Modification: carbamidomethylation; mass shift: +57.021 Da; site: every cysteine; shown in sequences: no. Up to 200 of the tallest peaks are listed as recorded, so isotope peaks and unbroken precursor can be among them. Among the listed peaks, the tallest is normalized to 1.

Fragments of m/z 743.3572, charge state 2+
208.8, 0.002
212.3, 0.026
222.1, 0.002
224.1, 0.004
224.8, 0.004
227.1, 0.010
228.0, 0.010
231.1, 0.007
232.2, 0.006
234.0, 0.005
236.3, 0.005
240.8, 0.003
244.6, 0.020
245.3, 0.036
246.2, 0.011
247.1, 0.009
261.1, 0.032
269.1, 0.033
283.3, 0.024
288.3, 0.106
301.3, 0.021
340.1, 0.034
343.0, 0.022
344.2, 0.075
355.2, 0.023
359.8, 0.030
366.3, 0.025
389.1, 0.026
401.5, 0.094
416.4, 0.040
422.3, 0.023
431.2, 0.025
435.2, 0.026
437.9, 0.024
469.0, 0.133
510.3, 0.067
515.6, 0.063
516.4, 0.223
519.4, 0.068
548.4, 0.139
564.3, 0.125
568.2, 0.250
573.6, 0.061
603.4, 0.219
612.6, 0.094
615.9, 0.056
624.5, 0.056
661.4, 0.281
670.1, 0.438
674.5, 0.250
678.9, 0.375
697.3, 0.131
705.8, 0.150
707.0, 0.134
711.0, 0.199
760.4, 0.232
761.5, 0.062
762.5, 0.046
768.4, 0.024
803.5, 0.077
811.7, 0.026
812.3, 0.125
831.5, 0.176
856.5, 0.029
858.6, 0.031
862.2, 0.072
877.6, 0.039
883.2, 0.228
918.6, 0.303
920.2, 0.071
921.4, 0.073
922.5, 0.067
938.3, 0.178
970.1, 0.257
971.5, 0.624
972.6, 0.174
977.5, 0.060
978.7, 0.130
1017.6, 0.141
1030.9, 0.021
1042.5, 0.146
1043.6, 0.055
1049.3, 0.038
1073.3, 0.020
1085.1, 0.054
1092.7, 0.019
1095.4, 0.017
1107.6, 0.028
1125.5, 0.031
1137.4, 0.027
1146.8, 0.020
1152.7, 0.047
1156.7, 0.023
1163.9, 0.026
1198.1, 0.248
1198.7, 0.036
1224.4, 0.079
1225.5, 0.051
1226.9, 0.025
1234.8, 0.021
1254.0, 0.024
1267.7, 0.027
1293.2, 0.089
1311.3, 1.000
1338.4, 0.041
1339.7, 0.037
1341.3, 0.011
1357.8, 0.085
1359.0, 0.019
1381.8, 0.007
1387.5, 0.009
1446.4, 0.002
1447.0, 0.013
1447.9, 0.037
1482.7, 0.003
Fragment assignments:
b12: 1311.3
y12-H2O^2: 678.9
y8: 918.6
b9: 970.1
y6: 674.5
b5: 568.2
b8: 883.2
y4: 516.4
y5: 603.4
y9: 1017.6
b4: 469.0
b7: 812.3
y2: 288.3
y7: 803.5
b3: 340.1
Suggested sequence: [Gln->pyro-Glu]-QLDEVDEASDIIR
Reliability: secure, 99%
Alternative assignments: none in contention
Mods: cyclisation to pyroglutamate on the N-terminus; Elemental formula: C62H100N16O26; Calculated mass: 1484.6995 Da; Explained intensity: 37%; Bonds covered: 9 of 12; Protein: Putative endonuclease MutS2 (mutSB, P94545); Residues: 46-58; Order taken from the database: Q1-D3, D10-I11

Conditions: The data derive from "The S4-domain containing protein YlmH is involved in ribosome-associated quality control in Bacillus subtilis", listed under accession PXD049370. The sample was sourced from Bacillus subtilis subsp. subtilis str. 168. Experimental condition: strain: 168; material: cells; medium: LB; extract: anti-FLAG affinity pull-down, in-gel tryptic digest. Protease for the digest: trypsin. Run on Q Exactive Plus. The fragment scans are low resolution (about ±0.5 m/z).